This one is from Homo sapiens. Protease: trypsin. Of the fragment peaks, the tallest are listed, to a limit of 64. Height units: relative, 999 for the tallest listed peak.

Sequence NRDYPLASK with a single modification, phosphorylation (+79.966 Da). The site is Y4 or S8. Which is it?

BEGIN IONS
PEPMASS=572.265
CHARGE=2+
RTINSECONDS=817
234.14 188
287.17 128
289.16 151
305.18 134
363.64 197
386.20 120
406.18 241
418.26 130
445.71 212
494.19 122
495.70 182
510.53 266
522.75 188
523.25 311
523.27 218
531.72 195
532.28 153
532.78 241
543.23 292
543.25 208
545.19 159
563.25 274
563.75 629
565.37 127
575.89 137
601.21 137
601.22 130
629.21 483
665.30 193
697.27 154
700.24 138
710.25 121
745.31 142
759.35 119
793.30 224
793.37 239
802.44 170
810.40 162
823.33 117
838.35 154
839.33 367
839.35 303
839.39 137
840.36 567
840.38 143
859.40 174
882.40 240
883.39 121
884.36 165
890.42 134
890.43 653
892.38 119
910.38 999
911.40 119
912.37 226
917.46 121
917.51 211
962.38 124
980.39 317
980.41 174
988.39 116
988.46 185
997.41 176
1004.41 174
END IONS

b(4) at 629.21, b(6) at 839.35 and b(7) at 910.38 will fit Y4 but will not fit S8. Y4 carries the modification: NRDY[+79.9663]PLASK.

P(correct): 99%
Annotation: 234.14 y(2); 305.18 y(3); 363.64 b(5)^2; 418.26 y(4); 523.27 prec-H3PO4^2; 563.25 prec-H2O^2; 563.75 prec-NH3^2; 629.21 b(4); 839.35 b(6); 892.38 b(7)-H2O; 910.38 b(7); 980.39 b(8)-NH3; 997.41 b(8)